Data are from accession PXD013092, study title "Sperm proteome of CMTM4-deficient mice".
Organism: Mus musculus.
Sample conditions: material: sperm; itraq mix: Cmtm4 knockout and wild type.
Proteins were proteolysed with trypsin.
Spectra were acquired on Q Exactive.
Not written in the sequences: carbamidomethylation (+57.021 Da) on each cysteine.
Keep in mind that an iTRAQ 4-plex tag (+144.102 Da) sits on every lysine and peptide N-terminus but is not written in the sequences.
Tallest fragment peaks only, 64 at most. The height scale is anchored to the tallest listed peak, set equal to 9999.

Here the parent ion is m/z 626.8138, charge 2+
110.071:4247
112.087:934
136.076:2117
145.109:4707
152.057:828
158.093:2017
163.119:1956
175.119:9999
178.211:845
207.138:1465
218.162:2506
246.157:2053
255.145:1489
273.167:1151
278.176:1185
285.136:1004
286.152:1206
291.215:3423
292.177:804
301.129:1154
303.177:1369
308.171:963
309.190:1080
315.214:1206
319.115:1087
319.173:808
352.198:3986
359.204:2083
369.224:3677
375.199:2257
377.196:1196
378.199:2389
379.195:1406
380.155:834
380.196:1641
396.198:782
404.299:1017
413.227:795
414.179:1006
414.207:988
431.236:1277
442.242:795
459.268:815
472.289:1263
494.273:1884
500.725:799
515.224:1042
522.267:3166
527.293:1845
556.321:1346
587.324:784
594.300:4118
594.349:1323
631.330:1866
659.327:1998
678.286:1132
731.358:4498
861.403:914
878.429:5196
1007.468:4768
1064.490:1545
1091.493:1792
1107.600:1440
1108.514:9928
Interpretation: TEFHYQQR
Confidence: almost certain, 99%
Could also be: none
Intensity explained: 52%; Bond coverage: 7 of 7; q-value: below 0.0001; Residues the ladder does not order: none
What each peak is: 110.071 is immonium H; 112.087 is immonium R-NH3; 136.076 is immonium Y; 145.109 is whole tag; 158.093 is y1-NH3; 175.119 is y1; 218.162 is a1; 246.157 is b1; 285.136 is int(FH); 286.152 is y2-NH3; 301.129 is int(HY); 303.177 is y2; 375.199 is b2; 413.227 is y3-H2O; 414.179 is int(EFH); 414.207 is y3-NH3; 431.236 is y3; 494.273 is a3; 522.267 is b3; 594.300 is y4; 631.330 is a4; 659.327 is b4; 731.358 is y5; 861.403 is y6-NH3; 878.429 is y6; 1007.468 is y7